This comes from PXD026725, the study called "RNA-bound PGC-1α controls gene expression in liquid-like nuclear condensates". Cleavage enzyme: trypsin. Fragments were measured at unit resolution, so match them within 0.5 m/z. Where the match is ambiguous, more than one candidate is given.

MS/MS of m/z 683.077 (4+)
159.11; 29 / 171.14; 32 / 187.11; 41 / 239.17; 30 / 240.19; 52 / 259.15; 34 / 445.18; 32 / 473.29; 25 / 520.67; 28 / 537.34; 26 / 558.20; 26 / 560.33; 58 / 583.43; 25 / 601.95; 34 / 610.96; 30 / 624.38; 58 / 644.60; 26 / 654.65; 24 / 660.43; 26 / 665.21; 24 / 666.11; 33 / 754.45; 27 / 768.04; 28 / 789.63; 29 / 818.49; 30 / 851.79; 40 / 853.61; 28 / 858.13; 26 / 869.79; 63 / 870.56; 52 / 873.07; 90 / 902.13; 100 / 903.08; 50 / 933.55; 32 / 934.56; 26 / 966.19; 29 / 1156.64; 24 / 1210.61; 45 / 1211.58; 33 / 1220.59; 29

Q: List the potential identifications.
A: IGEEEIQKPEEKVTWDGHSGSM[+15.9949]AR (99%)

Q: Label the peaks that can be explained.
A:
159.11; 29 [W immonium] / 171.14; 32 [b2] / 187.11; 41 [unknown] / 239.17; 30 [unknown] / 240.19; 52 [unknown] / 259.15; 34 [unknown] / 445.18; 32 [unknown] / 473.29; 25 [unknown] / 520.67; 28 [y14-H2O³⁺ or y14-NH3³⁺] / 537.34; 26 [y5] / 558.20; 26 [b5] / 560.33; 58 [y10²⁺] / 583.43; 25 [unknown] / 601.95; 34 [y16³⁺] / 610.96; 30 [y11²⁺] / 624.38; 58 [y6] / 644.60; 26 [y17³⁺] / 654.65; 24 [unknown] / 660.43; 26 [y12²⁺] / 665.21; 24 [unknown] / 666.11; 33 [unknown] / 754.45; 27 [unknown] / 768.04; 28 [y20³⁺] / 789.63; 29 [unknown] / 818.49; 30 [y8] / 851.79; 40 [unknown] / 853.61; 28 [y15²⁺] / 858.13; 26 [unknown] / 869.79; 63 [unknown] / 870.56; 52 [unknown] / 873.07; 90 [y23³⁺] / 902.13; 100 [y16²⁺] / 903.08; 50 [unknown] / 933.55; 32 [y9] / 934.56; 26 [unknown] / 966.19; 29 [y17²⁺] / 1156.64; 24 [unknown] / 1210.61; 45 [unknown] / 1211.58; 33 [unknown] / 1220.59; 29 [y11]